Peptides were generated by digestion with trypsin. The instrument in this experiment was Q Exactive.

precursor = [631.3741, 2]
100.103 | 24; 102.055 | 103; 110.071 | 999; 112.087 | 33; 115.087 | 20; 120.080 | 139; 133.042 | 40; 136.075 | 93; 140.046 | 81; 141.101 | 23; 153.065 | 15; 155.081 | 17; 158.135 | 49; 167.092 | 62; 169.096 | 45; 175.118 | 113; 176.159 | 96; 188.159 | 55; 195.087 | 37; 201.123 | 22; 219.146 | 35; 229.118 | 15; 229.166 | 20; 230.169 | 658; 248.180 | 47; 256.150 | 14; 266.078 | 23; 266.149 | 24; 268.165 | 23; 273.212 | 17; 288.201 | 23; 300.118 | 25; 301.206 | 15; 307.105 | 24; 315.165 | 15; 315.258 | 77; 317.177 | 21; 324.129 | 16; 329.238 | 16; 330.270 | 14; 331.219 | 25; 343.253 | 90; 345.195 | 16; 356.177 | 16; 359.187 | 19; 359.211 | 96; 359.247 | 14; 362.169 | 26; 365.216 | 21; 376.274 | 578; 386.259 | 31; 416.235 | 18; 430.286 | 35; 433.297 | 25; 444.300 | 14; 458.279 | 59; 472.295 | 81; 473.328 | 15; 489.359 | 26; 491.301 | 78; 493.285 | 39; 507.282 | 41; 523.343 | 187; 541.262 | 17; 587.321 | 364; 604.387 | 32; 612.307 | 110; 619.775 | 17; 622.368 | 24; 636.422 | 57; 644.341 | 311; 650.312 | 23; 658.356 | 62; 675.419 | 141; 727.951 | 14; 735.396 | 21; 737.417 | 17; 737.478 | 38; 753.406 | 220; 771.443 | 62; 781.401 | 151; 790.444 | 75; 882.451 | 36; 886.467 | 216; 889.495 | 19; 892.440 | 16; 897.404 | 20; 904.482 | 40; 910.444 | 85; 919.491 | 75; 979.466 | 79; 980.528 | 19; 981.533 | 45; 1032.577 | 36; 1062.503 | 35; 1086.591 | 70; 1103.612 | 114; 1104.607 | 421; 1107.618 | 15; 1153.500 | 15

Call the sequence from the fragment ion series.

Charge 2+ and m/z 631.3741 put the neutral mass of the precursor at 1260.734 Da.

y fragments, read from the C-terminus, starting with one water and one proton (19.018):
y1 376.274: +357.256 = K(+229.16)
y2 491.301: +115.027 = D
y3 604.387: +113.086 = L/I
y4 675.419: +71.032 = A
y5 790.444: +115.025 = D
y6 919.491: +129.047 = E
Beyond the last y ion, up to the whole peptide (MH+): 342.25 = L/I with the terminal +229.16

b ions in order from the N-terminus, measured from a proton (1.007):
b1 343.253: +342.246 = L/I with the terminal +229.16
b2 472.295: +129.042 = E
b3 587.321: +115.026 = D
b4 658.356: +71.035 = A
b5 771.443: +113.087 = L/I
b6 886.467: +115.024 = D
MH+ - H2O - last b ion: 357.26 = K(+229.16)

The matched peptide is [+229.1629]-LEDALDK[+229.1629], calculated mass 1260.733 Da. The ladders do not distinguish L from I.

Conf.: confident, 99%
Matched peaks: y1 at 376.274, y2 at 491.301, y3 at 604.387, y4 at 675.419, y5 at 790.444, y6 at 919.491, b1 at 343.253, b2 at 472.295, b3 at 587.321, b4 at 658.356, b5 at 771.443, b6 at 886.467, y1-17 at 359.247, a1 at 315.258, a2 at 444.300, prec-18^2+ at 622.368, Imm-E at 102.055, whole tag at 230.169